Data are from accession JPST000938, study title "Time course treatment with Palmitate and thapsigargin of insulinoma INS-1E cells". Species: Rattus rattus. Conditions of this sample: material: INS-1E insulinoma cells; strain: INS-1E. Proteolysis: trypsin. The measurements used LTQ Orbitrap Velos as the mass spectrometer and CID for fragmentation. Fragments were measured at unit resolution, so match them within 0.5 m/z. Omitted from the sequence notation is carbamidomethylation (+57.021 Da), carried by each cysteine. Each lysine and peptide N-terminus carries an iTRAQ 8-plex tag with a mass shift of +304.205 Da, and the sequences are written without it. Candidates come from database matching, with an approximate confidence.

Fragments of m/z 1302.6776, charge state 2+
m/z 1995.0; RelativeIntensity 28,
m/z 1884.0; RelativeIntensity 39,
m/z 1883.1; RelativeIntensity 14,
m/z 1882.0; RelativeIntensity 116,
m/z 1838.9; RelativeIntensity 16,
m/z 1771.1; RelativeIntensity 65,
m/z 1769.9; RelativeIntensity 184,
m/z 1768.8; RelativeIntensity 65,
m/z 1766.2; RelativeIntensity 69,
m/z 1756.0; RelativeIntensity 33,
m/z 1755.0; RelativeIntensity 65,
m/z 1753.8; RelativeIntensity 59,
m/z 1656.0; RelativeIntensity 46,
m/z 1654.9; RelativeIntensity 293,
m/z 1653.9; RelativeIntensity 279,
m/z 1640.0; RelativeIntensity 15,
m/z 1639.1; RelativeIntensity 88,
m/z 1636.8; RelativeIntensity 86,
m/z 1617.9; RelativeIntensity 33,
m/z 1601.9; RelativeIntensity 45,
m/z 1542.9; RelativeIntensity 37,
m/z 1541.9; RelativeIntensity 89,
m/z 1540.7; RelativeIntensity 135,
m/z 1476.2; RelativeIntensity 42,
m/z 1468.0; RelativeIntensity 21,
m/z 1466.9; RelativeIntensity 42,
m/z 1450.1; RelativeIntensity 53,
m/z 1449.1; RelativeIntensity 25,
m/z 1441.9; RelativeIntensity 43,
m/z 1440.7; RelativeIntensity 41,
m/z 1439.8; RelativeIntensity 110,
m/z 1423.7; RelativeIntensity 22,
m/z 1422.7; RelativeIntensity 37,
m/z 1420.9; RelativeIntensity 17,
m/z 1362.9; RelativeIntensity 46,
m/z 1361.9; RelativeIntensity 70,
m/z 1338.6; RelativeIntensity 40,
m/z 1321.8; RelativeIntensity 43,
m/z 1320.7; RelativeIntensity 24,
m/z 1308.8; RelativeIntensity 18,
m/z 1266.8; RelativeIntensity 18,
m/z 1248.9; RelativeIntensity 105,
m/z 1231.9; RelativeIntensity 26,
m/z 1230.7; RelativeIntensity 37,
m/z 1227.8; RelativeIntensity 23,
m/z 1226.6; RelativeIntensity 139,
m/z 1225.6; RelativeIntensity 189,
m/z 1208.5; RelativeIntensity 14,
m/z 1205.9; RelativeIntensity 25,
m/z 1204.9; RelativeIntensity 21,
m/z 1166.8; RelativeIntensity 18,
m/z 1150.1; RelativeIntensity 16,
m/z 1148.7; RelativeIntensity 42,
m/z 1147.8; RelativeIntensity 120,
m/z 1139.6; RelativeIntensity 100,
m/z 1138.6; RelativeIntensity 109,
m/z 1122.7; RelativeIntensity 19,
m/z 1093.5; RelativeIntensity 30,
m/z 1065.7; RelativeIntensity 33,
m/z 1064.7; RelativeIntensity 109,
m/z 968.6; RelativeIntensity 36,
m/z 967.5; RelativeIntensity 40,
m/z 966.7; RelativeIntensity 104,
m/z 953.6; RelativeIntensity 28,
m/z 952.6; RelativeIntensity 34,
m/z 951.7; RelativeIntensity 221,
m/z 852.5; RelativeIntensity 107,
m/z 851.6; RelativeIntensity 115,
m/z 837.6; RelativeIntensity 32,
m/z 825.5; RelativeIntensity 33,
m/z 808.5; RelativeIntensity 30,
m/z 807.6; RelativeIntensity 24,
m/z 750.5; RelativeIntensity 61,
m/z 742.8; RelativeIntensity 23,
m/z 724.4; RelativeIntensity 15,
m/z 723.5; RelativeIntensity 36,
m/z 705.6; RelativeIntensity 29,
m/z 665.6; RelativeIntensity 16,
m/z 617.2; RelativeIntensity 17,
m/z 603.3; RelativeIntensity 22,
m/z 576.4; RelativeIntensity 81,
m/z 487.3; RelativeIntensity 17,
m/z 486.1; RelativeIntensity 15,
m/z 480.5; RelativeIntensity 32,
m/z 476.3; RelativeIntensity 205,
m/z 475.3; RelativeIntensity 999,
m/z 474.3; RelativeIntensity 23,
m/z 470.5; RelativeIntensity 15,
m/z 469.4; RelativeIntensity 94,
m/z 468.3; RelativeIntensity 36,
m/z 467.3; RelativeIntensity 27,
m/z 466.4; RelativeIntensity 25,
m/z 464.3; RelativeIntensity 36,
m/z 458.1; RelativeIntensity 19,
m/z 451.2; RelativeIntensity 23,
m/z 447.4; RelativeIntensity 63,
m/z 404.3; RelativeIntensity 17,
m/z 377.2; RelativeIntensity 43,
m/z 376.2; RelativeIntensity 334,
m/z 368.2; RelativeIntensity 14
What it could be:
#1 AVTFIDLTTLSGDDTFSNVQR - 0.99
PTMs: only the fixed ones
Molecular formula: C107[13C]7H182N29[15N]O39
Source protein: deoxyribose-phosphate aldolase (Dera, F1M1H0)
Location: 50-70
Residues the ladder does not order: G12-D13, S17-R21
What each peak is: 376.2 (b1); 377.2 (b1 M+1); 447.4 (a2); 475.3 (b2); 476.3 (b2 M+1); 576.4 (b3); 603.3 (y5); 705.6 (b4-H2O); 723.5 (b4); 724.4 (b4 M+1); 750.5 (y6); 851.6 (y7); 951.7 (b6); 952.6 (b6 M+1); 966.7 (y8); 967.5 (y8 M+1); 1064.7 (b7); 1138.6 (y10); 1147.8 (b8-H2O); 1208.5 (y11-NH3); 1225.6 (y11); 1226.6 (y11 M+1); 1248.9 (b9-H2O); 1320.7 (y12-H2O); 1338.6 (y12); 1361.9 (b10-H2O); 1362.9 (b10-H2O M+1); 1422.7 (y13-NH3); 1423.7 (y13-NH3 M+1); 1439.8 (y13); 1440.7 (y13 M+1); 1466.9 (b11); 1468.0 (b11 M+1); 1540.7 (y14); 1541.9 (y14 M+1); 1636.8 (y15-NH3); 1639.1 (b13); 1640.0 (b13 M+1); 1653.9 (y15); 1654.9 (y15 M+1); 1753.8 (b14); 1755.0 (b14 M+1); 1768.8 (y16); 1882.0 (y17); 1883.1 (y17 M+1)